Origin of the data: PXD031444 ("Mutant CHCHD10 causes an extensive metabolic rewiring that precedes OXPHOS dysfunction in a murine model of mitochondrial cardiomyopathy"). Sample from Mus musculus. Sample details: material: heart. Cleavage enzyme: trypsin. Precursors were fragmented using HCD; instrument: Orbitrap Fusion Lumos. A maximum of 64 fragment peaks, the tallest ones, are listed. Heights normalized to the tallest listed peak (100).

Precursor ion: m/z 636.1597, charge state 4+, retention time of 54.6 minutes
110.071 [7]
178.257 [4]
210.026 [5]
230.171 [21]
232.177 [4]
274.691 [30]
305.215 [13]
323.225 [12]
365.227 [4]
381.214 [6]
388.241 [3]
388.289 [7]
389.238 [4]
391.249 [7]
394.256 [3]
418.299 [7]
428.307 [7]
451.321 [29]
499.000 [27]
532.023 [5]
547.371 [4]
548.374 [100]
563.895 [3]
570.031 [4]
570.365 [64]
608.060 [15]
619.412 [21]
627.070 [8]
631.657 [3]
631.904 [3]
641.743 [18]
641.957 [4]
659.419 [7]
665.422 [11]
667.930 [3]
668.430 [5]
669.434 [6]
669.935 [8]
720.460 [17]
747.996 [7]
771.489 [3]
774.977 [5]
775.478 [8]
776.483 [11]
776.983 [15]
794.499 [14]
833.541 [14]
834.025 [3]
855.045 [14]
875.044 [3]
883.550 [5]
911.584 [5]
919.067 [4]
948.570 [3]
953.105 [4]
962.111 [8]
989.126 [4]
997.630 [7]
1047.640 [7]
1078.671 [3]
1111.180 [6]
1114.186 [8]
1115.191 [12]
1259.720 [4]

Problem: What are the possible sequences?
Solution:
1. [TMTpro]-LK[TMTpro]K[TMTpro]PDVDITAPK[TMTpro] - 99%

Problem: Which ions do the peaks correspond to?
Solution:
* 548.374 = y2
* 570.365 = b7^3+
* 274.691 = y2^2+
* 451.321 = y1
* 499.000 = b5^3+
* 619.412 = y3
* 641.743 = b9^3+
* 720.460 = y4
* 608.060 = b8^3+
* 855.045 = b7^2+
* 833.541 = y5
* 305.215 = cleaved tag
* 665.422 = b10^3+
* 962.111 = b9^2+
* 997.630 = b10^2+
* 1047.640 = y7
* 418.299 = b1
* 428.307 = b3^3+
* 747.996 = b5^2+
* 911.584 = b8^2+
* 532.023 = b6^3+
* 953.105 = b9-H2O^2+
* 1259.720 = y9
* 641.957 = b3^2+
* 631.657 = precursor-H2O^4+
* 631.904 = precursor-NH3^4+
* 948.570 = y6

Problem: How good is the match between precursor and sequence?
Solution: We calculate m/z 636.1585, so the error is +1.9 ppm.

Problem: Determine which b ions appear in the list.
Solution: b1, b3, b5, b6, b7, b8, b9 and b10.